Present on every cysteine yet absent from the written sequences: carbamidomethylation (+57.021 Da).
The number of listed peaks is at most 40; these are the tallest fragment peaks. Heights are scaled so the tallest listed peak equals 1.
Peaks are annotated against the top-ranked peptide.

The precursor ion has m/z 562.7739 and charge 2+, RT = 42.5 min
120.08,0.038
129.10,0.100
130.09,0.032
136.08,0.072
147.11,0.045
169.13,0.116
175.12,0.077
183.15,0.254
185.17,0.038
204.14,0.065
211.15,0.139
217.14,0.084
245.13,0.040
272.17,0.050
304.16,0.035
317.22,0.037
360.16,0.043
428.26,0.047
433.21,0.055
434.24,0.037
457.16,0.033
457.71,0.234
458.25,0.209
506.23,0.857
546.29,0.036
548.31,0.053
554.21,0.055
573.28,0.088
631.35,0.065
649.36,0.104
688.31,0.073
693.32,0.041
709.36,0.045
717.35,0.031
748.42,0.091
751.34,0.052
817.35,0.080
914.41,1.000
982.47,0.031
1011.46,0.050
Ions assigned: 175.12 = y1; 272.17 = y2; 458.25 = y3; 573.28 = y4; 688.31 = y5; 817.35 = y6; 914.41 = y7; 457.71 = y7++; 1011.46 = y8; 506.23 = y8++; 211.15 = b2; 183.15 = a2; 457.16 = int. PEDD; 554.21 = int. PPEDD
Hits: {"LPPEDDWPR": "99%"}
Mods: none | Molecular formula: C51H73N13O16 | Calculated monoisotopic mass: 1123.5298 Da | Share of listed intensity explained: 69% | Backbone bonds with an ion: 8 of 8 | Protein match: Cyclin-dependent kinase 4 (CDK4, P11802) | Observed mass: 1123.533 Da

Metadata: Sample species: Homo sapiens. The technique used to fragment the peptides was HCD.